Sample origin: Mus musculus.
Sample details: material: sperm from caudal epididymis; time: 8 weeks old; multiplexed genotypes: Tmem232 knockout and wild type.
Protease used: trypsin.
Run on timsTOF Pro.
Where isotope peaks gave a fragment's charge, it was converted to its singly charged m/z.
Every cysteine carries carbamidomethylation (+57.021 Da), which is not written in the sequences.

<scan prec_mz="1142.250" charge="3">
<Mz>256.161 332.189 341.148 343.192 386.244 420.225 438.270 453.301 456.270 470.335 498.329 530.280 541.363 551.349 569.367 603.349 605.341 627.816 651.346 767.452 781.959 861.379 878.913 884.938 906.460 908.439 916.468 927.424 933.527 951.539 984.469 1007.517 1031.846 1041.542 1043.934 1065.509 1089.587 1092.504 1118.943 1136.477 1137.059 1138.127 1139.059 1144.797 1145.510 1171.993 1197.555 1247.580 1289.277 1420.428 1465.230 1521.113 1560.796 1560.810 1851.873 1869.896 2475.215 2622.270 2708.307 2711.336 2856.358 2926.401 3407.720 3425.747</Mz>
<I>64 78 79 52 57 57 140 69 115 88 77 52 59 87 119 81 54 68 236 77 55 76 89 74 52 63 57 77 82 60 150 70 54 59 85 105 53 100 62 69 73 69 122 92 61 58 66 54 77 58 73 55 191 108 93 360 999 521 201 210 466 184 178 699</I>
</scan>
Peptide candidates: {"LSLALAFSFPPVASEQPHSELGNTQQQTELGK": 0.60}
Measured neutral mass: 3423.728 Da
Marked peaks:
y23 2475.22
b5 498.33
b6 +A 569.37
y5-NH3 530.28
a5 470.34